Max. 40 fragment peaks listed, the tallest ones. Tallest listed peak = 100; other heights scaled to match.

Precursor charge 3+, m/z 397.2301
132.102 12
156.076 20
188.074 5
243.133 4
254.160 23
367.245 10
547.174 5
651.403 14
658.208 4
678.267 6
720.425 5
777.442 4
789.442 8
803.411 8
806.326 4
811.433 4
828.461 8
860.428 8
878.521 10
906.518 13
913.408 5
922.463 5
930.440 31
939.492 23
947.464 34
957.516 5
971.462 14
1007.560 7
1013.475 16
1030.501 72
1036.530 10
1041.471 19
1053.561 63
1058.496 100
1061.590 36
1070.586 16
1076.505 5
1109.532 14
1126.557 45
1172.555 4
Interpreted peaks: 156.08 -> y1+, 1061.59 -> y10+
Potential peptides:
1. KPRAPGNLTVH [tentative, 45%]
Precursor neutral mass: 1188.668 Da

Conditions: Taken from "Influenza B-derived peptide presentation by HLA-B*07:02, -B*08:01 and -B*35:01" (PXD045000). Sample from Homo sapiens. Cryomilled cell lysis, HLA-I immunoaffinity purification with W6/32, acid elution, RP-HPLC fractionation pooled into 9 pools, iRT peptides spiked; DDA LC-MS/MS on Q Exactive Plus. Experimental condition: strain: C1R.B*07:02; material: B-lymphoblastoid cells; genotype: transfected with HLA-B*07:02; treatment: uninfected; extract: HLA class I peptides immunopurified with W6/32 antibody; fraction: pool 8. Measurement was carried out with no protease digestion.